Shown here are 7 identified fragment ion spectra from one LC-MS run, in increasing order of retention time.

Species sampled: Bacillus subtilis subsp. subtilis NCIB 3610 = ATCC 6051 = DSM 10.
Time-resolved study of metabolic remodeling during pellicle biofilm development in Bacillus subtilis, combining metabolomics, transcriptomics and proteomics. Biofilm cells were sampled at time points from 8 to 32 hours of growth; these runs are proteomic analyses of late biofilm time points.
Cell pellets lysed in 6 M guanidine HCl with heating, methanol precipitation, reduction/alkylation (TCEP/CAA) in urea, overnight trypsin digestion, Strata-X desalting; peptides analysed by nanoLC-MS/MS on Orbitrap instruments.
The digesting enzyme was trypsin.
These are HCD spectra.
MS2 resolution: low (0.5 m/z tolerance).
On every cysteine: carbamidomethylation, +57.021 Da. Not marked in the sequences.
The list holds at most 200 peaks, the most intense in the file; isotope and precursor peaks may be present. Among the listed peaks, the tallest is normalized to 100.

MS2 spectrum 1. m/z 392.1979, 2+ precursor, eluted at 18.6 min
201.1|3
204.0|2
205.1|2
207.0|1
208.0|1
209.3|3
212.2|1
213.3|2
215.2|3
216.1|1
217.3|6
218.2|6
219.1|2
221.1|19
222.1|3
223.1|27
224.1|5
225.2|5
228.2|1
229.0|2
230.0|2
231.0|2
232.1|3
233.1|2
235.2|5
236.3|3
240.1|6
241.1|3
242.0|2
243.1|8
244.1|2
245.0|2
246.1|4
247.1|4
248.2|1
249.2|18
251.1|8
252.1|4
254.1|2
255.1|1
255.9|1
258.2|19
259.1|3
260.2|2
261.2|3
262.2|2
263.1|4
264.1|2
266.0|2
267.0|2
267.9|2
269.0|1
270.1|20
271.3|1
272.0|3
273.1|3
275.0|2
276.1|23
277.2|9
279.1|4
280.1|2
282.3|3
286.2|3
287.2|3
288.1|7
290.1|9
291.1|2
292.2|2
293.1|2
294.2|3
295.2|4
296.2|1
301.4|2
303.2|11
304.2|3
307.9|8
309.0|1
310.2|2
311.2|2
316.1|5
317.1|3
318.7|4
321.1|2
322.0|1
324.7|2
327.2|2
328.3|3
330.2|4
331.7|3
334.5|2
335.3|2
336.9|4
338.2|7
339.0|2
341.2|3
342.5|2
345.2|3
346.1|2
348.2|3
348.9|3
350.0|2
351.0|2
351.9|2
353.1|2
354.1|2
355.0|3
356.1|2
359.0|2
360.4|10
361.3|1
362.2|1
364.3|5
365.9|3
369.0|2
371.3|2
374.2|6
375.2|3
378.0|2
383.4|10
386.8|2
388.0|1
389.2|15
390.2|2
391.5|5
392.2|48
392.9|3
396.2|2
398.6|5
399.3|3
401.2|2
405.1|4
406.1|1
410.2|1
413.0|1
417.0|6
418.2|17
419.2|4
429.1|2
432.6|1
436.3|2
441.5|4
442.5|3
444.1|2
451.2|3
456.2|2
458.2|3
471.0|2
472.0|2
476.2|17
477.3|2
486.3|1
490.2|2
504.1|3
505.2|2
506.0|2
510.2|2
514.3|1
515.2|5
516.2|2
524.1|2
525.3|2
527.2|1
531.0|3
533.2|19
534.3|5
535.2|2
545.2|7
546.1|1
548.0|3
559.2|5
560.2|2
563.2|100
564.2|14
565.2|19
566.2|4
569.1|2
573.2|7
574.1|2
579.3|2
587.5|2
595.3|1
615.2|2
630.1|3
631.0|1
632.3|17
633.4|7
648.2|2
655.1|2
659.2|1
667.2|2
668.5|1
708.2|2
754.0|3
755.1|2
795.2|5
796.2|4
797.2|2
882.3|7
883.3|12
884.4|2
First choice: GYSSLEK (probable, 90%)
Error: +0.3 ppm
Share of listed intensity explained: 24%
Bond coverage: 4 of 6
From protein: UDP-N-acetylglucosamine 1-carboxyvinyltransferase 2 (murAB, P19670)
Taxon: Bacillus subtilis
Annotation: 221.1 is b2; 258.2 is y2-H2O; 276.1 is y2; 290.1 is b3-H2O; 383.4 is precursor-H2O^2; 389.2 is y3; 390.2 is y3 13C; 476.2 is y4; 477.3 is y4 13C; 490.2 is b5-H2O; 563.2 is y5; 564.2 is y5 13C

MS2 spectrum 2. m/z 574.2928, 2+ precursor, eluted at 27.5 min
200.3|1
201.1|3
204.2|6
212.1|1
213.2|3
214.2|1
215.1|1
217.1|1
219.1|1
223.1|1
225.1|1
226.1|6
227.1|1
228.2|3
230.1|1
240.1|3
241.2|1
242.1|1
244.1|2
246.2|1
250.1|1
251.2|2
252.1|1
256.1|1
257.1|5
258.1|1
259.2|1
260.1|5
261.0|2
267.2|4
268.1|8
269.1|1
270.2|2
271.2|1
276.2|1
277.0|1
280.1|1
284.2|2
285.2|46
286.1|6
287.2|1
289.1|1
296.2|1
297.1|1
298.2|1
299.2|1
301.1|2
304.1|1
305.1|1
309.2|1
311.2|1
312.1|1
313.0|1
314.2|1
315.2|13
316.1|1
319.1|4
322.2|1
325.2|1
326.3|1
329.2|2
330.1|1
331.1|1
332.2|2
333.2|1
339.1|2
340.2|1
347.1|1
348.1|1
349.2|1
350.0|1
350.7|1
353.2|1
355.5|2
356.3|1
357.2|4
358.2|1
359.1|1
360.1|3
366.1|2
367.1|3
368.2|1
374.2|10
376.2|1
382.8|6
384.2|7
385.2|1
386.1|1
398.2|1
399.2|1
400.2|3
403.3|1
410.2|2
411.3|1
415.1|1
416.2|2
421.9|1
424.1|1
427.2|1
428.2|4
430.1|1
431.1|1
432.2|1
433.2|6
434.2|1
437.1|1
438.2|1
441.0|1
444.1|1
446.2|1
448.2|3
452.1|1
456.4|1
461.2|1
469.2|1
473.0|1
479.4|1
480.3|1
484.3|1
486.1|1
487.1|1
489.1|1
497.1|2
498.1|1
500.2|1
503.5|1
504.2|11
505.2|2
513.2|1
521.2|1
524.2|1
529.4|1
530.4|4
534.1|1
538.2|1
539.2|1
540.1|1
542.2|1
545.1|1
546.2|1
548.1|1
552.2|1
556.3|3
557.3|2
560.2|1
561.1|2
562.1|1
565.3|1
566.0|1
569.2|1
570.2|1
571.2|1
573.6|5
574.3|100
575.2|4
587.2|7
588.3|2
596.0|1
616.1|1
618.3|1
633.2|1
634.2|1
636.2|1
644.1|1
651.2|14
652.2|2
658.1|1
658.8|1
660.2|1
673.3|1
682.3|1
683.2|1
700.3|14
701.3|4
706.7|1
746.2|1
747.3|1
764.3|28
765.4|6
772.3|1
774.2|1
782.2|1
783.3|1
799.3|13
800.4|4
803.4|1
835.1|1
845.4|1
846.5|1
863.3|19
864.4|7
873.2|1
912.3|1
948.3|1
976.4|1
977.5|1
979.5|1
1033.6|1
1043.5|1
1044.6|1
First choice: NGLVIM(+15.99)ANDGK (confident, 99%)
Error: +0.6 ppm
Share of listed intensity explained: 37%
Bond coverage: 8 of 10
From protein: Petrobactin-binding protein YclQ (yclQ, P94421)
Taxon: Bacillus subtilis
Annotation: 204.2 is y2; 257.1 is a3; 267.2 is b3-H2O; 268.1 is b3-NH3; 285.2 is b3; 301.1 is y3-H2O; 319.1 is y3; 366.1 is b4-H2O; 367.1 is b4-NH3; 368.2 is b4-NH3 13C; 374.2 is y7-H2O^2 or y7-NH3^2; 382.8 is y7^2; 384.2 is b4; 385.2 is b4 13C; 416.2 is y4-NH3; 433.2 is y4; 434.2 is y4 13C; 479.4 is b5-H2O; 504.2 is y5; 505.2 is y5 13C; 651.2 is y6; 652.2 is y6 13C; 747.3 is y7-NH3; 764.3 is y7; 765.4 is y7 13C; 863.3 is y8; 864.4 is y8 13C; 976.4 is y9; 977.5 is y9 13C

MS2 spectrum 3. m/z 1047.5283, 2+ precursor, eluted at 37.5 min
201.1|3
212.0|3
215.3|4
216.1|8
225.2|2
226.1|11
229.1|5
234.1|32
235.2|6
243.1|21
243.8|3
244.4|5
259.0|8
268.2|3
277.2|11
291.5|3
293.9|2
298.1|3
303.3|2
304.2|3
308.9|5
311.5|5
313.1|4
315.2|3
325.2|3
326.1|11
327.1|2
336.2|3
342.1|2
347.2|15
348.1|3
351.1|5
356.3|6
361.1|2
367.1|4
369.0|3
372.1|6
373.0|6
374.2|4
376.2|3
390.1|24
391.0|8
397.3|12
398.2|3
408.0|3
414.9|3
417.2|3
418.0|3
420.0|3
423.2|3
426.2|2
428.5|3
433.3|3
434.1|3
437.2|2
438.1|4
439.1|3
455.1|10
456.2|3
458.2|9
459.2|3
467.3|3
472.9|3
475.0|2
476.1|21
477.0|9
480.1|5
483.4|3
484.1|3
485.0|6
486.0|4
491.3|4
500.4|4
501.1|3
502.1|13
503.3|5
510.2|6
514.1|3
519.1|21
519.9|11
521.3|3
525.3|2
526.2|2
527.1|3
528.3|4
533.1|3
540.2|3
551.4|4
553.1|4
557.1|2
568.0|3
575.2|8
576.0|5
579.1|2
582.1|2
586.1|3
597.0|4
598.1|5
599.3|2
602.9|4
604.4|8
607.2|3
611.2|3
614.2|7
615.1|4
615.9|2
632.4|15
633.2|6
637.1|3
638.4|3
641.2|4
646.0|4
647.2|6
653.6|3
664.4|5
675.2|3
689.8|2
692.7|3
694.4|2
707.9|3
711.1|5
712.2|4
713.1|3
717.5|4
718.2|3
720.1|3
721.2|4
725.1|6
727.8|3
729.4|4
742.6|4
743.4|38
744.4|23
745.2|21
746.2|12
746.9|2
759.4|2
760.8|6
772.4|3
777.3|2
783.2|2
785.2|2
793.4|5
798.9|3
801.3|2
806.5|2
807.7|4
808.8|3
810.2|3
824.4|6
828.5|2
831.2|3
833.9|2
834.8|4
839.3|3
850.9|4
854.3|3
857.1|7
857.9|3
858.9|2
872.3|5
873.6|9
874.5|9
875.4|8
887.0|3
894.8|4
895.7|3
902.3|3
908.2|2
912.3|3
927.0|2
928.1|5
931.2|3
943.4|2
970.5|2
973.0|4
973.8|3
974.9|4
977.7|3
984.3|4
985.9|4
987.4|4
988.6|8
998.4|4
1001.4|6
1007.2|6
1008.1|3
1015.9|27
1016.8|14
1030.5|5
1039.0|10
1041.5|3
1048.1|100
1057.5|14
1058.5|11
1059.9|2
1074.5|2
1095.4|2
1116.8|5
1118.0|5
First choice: NQM(+15.99)ELLEYGKEPAVEISK (confident, 99%)
Error: +3.3 ppm
Share of listed intensity explained: 26%
Bond coverage: 10 of 17
From protein: Uncharacterized protein YceH (yceH, O34833)
Taxon: Bacillus subtilis
Annotation: 216.1 is y2-H2O; 226.1 is b2-NH3; 234.1 is y2; 243.1 is b2; 347.2 is y3; 372.1 is b3-H2O; 390.1 is b3; 391.0 is b3 13C; 458.2 is y4-H2O; 476.1 is y4; 477.0 is y4 13C; 502.1 is b4-NH3; 519.1 is b4; 575.2 is y5; 614.2 is b5-H2O; 743.4 is y7; 744.4 is y7 13C; 872.3 is y8; 1057.5 is y10; 1058.5 is y10 13C

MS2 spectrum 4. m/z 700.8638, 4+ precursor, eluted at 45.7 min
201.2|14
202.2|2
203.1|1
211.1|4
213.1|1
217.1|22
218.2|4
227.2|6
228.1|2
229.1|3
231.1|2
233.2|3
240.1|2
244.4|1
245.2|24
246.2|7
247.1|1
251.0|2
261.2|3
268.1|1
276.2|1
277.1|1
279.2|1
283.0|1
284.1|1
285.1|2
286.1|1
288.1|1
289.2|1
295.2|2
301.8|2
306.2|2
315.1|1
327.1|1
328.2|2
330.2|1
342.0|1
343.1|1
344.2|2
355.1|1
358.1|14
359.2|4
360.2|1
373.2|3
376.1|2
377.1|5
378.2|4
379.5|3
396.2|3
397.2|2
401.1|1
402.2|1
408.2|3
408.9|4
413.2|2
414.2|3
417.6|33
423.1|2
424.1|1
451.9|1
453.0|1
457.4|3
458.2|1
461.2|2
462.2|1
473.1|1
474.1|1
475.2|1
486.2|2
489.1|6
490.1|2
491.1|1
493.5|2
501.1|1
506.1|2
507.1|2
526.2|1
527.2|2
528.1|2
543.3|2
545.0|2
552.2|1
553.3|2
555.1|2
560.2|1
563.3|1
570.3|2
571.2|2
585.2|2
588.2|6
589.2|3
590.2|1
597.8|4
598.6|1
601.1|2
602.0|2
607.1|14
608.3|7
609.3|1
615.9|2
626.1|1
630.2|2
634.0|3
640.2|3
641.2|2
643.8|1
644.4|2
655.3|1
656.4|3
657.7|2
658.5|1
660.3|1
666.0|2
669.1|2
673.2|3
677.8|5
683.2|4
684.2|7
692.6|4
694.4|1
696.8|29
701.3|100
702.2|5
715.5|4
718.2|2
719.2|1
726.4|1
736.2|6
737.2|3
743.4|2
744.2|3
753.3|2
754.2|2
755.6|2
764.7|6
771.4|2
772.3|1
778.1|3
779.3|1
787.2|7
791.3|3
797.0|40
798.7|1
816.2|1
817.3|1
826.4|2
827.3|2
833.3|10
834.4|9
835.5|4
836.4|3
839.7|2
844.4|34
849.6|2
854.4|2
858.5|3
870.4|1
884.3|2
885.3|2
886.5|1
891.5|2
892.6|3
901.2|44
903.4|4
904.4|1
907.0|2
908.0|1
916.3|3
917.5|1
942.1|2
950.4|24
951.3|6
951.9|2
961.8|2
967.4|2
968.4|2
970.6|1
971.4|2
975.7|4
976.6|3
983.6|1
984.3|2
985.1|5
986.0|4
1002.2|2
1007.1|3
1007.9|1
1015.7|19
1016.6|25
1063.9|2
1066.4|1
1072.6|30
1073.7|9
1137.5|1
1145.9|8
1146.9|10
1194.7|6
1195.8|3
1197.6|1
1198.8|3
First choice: EVGKPFIMVINSVRPYHPETEAMR (confident, 99%)
Error: +2.2 ppm
Share of listed intensity explained: 18%
Bond coverage: 9 of 23
From protein: Stage IV sporulation protein A (spoIVA, P35149)
Taxon: Bacillus subtilis
Annotation: 201.2 is a2; 211.1 is b2-H2O; 306.2 is y2; 377.1 is y3; 489.1 is y4-NH3; 490.1 is y4-NH3 13C; 607.1 is y5; 608.3 is y5 13C; 696.8 is precursor-H2O^4; 736.2 is y6; 737.2 is y6 13C; 787.2 is y13^2; 833.3 is y7; 950.4 is y16^2; 975.7 is b17-H2O^2; 1015.7 is y17^2; 1145.9 is y19^2

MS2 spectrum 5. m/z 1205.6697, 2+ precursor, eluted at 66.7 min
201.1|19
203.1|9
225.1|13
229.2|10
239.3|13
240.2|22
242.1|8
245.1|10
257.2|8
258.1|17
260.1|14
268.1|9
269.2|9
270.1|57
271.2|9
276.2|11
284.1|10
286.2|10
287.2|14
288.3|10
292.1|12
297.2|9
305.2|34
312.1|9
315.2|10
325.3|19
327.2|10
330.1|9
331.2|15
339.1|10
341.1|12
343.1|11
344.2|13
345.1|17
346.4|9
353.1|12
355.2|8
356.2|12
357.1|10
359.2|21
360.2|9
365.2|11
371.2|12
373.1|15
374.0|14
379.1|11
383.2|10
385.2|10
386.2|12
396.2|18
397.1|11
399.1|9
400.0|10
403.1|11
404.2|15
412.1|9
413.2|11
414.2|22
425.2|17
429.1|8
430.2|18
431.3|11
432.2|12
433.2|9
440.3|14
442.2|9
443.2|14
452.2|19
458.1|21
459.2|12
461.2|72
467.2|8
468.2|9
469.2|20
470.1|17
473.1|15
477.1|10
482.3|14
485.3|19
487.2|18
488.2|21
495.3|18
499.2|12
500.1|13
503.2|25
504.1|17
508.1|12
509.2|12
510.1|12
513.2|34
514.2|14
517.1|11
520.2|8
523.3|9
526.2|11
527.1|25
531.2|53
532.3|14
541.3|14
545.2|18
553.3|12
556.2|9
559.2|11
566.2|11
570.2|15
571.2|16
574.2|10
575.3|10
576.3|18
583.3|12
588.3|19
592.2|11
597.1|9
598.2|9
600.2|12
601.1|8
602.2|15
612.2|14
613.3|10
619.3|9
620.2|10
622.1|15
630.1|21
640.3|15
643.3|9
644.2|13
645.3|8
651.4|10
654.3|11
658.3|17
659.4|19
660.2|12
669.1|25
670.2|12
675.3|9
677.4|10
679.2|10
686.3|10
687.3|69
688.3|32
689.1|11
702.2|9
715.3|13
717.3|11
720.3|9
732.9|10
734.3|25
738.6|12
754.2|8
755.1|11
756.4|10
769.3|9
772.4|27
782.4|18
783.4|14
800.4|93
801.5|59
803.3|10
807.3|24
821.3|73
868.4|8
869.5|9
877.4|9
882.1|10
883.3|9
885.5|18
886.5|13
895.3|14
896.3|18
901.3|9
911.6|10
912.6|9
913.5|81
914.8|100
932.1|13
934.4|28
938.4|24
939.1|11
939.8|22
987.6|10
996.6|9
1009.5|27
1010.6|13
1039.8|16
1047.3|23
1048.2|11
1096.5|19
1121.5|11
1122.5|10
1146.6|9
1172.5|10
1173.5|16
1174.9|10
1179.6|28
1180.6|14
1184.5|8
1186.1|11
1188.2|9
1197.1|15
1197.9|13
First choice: KTTTVGVIIPDISSIFYSELAR (probable, 90%)
Error: +3.9 ppm
Share of listed intensity explained: 19%
Bond coverage: 10 of 21
From protein: Catabolite control protein A (ccpA, P25144)
Taxon: Bacillus subtilis
Annotation: 331.2 is b3; 359.2 is y3; 414.2 is b4-H2O; 432.2 is b4; 488.2 is y4; 513.2 is b5-H2O; 531.2 is b5; 532.3 is b5 13C; 571.2 is b6-NH3; 588.3 is b6; 687.3 is b7; 688.3 is b7 13C; 782.4 is b8-H2O; 800.4 is b8; 801.5 is b8 13C; 885.5 is y7 or a9; 913.5 is b9; 1172.5 is y10

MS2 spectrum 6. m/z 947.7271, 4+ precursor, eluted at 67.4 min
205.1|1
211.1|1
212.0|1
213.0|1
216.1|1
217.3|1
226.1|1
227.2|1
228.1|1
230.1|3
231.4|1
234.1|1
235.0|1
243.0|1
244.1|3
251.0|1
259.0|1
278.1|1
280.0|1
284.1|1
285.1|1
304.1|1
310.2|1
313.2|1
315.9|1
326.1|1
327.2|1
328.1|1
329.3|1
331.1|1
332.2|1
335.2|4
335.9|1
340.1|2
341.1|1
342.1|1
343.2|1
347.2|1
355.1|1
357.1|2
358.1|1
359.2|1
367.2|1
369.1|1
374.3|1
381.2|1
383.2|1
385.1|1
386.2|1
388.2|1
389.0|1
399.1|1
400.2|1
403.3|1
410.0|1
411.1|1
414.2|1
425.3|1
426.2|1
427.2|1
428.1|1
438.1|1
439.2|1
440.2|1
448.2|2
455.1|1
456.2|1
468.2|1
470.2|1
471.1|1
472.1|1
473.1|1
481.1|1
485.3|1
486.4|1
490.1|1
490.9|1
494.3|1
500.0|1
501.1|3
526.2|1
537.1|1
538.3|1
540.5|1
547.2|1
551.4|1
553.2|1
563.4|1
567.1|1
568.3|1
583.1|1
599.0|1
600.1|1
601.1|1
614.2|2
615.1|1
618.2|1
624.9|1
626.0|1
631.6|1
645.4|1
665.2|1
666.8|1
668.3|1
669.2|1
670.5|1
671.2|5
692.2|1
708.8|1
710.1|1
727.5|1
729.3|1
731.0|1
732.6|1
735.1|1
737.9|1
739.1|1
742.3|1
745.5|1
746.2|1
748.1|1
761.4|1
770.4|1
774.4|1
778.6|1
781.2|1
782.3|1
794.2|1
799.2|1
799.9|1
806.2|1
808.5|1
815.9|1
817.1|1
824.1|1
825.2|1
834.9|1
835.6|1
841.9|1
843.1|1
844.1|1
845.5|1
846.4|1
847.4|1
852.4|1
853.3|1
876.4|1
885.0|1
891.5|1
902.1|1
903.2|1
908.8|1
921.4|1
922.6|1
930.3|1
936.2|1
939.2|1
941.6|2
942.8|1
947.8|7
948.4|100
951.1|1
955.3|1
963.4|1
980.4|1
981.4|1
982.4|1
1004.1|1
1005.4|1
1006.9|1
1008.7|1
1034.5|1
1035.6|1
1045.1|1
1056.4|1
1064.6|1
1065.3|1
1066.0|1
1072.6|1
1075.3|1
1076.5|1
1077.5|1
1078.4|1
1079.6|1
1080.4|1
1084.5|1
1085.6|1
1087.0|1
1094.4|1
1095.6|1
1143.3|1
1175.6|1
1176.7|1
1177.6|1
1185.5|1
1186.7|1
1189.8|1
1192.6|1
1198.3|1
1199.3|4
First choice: NEINPLDIQYVMAHSTGSNLGDPLEVQALTSVFSK (probable, 90%)
Error: +0.5 ppm
Share of listed intensity explained: 7%
Bond coverage: 10 of 34
From protein: Polyketide synthase PksM (pksM, P40872)
Taxon: Bacillus subtilis
Annotation: 226.1 is b2-H2O; 234.1 is y2; 244.1 is b2; 340.1 is b3-NH3; 357.1 is b3; 471.1 is b4; 540.5 is y10^2; 668.3 is y6; 669.2 is y6 13C; 852.4 is y8; 853.3 is y8 13C; 980.4 is y9; 981.4 is y19^2; 1079.6 is y10; 1080.4 is y10 13C; 1185.5 is b22^2

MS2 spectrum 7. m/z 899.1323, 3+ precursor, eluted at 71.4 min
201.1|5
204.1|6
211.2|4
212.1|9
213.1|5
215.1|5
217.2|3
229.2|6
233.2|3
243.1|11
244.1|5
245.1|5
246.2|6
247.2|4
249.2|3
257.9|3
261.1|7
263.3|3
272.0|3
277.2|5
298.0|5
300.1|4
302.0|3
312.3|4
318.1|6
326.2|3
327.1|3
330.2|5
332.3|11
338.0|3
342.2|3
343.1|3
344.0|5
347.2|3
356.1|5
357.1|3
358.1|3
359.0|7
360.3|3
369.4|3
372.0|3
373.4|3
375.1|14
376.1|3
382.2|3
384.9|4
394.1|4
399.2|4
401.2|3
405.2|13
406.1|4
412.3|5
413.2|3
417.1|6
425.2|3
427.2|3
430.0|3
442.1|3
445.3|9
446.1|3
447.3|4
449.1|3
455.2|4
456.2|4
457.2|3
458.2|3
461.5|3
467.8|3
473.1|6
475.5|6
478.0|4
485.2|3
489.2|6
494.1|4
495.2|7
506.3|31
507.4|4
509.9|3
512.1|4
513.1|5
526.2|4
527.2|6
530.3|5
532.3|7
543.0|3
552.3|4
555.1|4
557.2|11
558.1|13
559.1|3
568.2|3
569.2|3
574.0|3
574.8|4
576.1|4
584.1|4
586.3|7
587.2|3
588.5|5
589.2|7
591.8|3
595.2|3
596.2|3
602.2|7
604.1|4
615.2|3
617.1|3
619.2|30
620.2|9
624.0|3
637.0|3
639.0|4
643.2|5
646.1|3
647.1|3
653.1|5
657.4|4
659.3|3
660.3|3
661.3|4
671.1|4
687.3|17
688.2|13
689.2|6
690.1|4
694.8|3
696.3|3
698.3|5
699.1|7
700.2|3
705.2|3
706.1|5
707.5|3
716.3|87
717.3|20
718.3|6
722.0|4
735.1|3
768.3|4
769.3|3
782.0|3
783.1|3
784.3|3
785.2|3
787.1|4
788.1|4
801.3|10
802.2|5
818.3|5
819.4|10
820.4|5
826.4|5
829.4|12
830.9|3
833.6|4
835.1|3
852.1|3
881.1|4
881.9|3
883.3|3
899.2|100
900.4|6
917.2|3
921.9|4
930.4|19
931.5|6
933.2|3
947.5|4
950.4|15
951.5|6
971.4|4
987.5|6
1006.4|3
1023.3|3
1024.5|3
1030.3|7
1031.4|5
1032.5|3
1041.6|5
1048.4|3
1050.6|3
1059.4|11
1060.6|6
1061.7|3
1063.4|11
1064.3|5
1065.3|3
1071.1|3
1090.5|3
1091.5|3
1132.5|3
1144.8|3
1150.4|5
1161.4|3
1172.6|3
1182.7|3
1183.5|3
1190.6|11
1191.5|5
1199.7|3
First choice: SLPNYMIPAYIIEMETLPLTSNGK (confident, 99%)
Error: +3.8 ppm
Share of listed intensity explained: 29%
Bond coverage: 11 of 23
From protein: Plipastatin synthase subunit C (ppsC, P39847)
Taxon: Bacillus subtilis
Annotation: 201.1 is b2; 318.1 is y3; 405.2 is y4; 406.1 is y4 13C; 506.3 is y5; 507.4 is y5 13C; 557.2 is b5-H2O; 558.1 is b5-NH3; 559.1 is b5-NH3 13C; 619.2 is y6; 620.2 is y6 13C; 699.1 is y7-NH3; 700.2 is y7-NH3 13C; 716.3 is y7; 717.3 is y7 13C; 801.3 is b7-H2O; 802.2 is b7-H2O 13C; 819.4 is b7; 820.4 is b7 13C; 829.4 is y8; 930.4 is y9; 931.5 is y9 13C; 1059.4 is y10; 1190.6 is y11; 1191.5 is y11 13C